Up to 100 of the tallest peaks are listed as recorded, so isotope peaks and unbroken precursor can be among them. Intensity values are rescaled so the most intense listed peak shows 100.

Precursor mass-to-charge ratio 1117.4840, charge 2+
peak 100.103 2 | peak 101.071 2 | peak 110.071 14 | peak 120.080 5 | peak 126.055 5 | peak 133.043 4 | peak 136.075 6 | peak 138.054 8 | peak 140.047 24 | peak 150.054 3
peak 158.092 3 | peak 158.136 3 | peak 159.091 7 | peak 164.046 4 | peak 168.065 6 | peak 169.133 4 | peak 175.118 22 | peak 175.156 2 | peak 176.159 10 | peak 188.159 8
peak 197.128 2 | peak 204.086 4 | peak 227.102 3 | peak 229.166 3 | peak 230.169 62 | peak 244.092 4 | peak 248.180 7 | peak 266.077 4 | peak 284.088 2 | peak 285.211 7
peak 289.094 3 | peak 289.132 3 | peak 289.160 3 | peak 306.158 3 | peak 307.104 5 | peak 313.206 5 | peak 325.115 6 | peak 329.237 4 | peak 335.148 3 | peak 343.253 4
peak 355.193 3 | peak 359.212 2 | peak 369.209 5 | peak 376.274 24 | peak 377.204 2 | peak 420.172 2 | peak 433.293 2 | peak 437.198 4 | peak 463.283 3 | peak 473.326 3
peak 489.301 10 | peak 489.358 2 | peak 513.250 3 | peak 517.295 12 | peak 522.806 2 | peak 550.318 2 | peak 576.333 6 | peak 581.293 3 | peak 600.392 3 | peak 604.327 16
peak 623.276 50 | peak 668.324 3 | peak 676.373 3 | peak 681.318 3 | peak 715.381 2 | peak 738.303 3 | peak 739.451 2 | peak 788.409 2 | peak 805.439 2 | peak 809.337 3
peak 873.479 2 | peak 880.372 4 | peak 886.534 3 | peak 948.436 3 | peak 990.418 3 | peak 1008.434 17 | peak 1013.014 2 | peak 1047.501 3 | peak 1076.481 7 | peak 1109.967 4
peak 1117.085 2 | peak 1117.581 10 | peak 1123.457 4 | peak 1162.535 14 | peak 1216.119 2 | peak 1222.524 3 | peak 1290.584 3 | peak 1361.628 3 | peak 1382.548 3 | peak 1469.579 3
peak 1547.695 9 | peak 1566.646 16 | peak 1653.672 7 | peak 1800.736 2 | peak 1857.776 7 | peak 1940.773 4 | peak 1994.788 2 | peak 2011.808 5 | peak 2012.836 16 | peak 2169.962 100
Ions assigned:
* 175.118 = y1
* 306.158 = y2
* 437.198 = y3
* 623.276 = y4
* 738.303 = y5
* 809.337 = y6
* 880.372 = y7
* 1008.434 = y8
* 1123.457 = y9
* 1222.524 = y10
* 1382.548 = y11
* 1469.579 = y12
* 1566.646 = y13
* 1653.672 = y14
* 1800.736 = y15
* 1857.776 = y16
* 377.204 = b1
* 581.293 = b3
* 668.324 = b4
* 158.092 = y1-17
* 289.132 = y2-17
* 420.172 = y3-17
* 990.418 = y8-18
* 517.295 = b3-64
* 604.327 = b4-64
* 788.409 = b6-64
* 948.436 = b7-64
* 1047.501 = b8-64
* 1162.535 = b9-64
* 1290.584 = b10-64
* 1361.628 = b11-64
* 1547.695 = b13-64
* 101.071 = imm Q
* 120.080 = imm F
* 133.043 = imm C(cam)
* 159.091 = imm W
* 230.169 = tag ion
Shortlist:
#1 (tmt)-M(ox)GFSPSC(cam)VDQAADWMMR | 99%
Modified residues: a TMT 6/10/11-plex tag on the N-terminus, oxidation on M1 and carbamidomethylation on C7
Molecular formula: C91[13C]4H145N24[15N]O29S4
Mass error: -4.2 ppm
Share of listed intensity explained: 44%
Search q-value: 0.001
Source protein: Succinate--CoA ligase [ADP-forming] subunit beta, mitochondrial (NEMVEDRAFT_v1g208385, A7S8F2)
Measured neutral mass: 2232.953 Da

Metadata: Source organism: Nematostella vectensis. Experimental condition: material: decellularized mesoglea (extracellular matrix). Digested with trypsin. MS/MS acquired on Q Exactive.